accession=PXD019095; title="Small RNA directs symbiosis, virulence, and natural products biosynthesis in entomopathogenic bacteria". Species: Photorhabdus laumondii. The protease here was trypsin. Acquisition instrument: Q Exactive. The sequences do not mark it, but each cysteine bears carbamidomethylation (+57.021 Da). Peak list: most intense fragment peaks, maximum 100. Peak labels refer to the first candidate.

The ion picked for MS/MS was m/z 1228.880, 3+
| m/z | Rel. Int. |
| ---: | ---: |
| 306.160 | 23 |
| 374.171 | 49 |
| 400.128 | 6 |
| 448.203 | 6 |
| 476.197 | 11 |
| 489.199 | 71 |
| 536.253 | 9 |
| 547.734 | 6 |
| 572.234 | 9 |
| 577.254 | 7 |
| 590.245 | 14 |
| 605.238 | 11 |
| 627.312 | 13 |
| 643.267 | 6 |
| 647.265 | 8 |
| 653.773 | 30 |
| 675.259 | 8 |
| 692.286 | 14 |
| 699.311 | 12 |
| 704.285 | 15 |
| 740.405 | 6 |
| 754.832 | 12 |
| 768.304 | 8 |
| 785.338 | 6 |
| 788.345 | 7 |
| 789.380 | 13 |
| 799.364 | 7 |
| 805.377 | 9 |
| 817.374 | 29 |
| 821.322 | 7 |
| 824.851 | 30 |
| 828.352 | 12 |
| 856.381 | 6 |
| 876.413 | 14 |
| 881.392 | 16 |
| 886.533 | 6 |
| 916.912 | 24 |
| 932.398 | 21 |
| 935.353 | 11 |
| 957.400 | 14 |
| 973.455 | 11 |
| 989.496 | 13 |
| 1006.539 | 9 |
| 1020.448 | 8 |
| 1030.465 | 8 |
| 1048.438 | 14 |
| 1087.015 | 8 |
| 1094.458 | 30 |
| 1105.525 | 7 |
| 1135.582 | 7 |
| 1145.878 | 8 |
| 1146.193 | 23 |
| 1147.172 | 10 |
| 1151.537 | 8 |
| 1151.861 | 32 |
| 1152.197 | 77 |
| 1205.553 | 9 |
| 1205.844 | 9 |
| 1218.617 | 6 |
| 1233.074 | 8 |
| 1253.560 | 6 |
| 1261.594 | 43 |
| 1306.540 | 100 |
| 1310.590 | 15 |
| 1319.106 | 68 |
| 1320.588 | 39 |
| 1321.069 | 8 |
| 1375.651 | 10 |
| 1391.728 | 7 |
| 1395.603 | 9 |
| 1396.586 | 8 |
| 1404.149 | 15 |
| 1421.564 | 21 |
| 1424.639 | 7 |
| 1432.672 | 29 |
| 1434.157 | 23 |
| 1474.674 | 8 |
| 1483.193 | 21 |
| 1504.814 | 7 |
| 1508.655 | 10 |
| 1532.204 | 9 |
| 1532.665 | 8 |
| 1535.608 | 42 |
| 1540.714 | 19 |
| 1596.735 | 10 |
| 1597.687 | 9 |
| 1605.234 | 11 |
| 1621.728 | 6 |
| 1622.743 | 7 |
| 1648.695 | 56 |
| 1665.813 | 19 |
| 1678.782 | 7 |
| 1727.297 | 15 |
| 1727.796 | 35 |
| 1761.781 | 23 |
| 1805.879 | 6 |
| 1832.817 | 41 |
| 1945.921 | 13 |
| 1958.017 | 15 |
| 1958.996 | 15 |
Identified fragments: y2 (306.160); internal-PFE (374.171); a4 (448.203); b4 (476.197); internal-PFED (489.199); y4 (536.253); y8++ (547.734); internal-PFEDT (590.245); b5 (605.238); internal-PFEDTG (647.265); y10++ (653.773); y5 (699.311); y12++ (768.304); b7 (821.322); y13++ (824.851); y6 (828.352); y14++ (881.392); y15++ (916.912); b9 (935.353); y7 (957.400); y16++ (973.455); a10 (1020.448); b10 (1048.438); y18++ (1087.015); y8 (1094.458); y19++ (1151.537); y30+++ (1151.861); y30+++ isotope (1152.197); y20++ (1233.074); y21++ (1261.594); y10 (1306.540); y22-NH3++ (1310.590); y22++ (1319.106); y23++ (1375.651); y24++ (1404.149); y11 (1421.564); y25++ (1432.672); y26-NH3++ (1474.674); y26++ (1483.193); y27-NH3++ (1532.204); y12 (1535.608); y27++ (1540.714); y28++ (1605.234); y13 (1648.695); y30++ (1727.297); y30++ isotope (1727.796); y14 (1761.781); y15 (1832.817); y16 (1945.921)
First choice: ACPFEDTGGIDGYENLIAILNDPDHEEYTEMR
ID confidence: high
Mods: only the fixed ones
Molecular formula: C158H234N40O58S2
Calculated mass: 3683.6032 Da
Intensity explained: 68%
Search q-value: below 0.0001
Source protein: Plasmid pRiA4b ORF-3 family protein (GPY51_19685, A0A6L9JT62)
Position in protein: 126-157
Organism: Photorhabdus laumondii
Order not fixed by the main ion series: A1-C2, P3-F4, N15-L16, P23-D24, T29-E30, M31-R32